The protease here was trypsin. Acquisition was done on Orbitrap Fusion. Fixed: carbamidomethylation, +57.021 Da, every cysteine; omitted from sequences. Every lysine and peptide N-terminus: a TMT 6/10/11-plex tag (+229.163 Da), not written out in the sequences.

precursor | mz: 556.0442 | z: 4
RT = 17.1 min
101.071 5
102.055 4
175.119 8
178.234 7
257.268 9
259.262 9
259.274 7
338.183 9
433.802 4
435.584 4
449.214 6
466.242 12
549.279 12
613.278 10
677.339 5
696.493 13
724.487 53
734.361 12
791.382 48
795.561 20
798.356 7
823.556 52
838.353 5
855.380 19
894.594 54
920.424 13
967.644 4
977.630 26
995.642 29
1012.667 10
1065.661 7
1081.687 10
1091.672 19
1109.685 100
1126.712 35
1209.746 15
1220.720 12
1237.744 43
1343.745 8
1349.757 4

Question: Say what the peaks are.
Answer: {"175.119": "y1", "338.183": "y2", "466.242": "y3", "613.278": "y4", "798.356": "y6", "855.380": "y7", "724.487": "b2", "823.556": "b3", "894.594": "b4", "995.642": "b5", "1109.685": "b6", "1237.744": "b7", "449.214": "y3-NH3", "549.279": "y4-CH4SO", "677.339": "y5-CH4SO", "734.361": "y6-CH4SO", "791.382": "y7-CH4SO", "838.353": "y7-NH3", "920.424": "y8-CH4SO", "977.630": "b5-H2O", "1091.672": "b6-H2O", "1220.720": "b7-NH3", "1349.757": "b8-NH3", "696.493": "a2", "795.561": "a3", "967.644": "a5", "1081.687": "a6", "1209.746": "a7", "101.071": "Q immonium", "102.055": "E immonium"}

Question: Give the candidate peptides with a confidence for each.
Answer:
- KHVATNQEGGQM[+15.9949]QYR - 0.99

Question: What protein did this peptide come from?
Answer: Catalase X (katX, P94377), residues 393 to 407.

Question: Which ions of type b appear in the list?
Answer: b2, b3, b4, b5, b6 and b7.

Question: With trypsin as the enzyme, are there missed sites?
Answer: missed=1; after K1.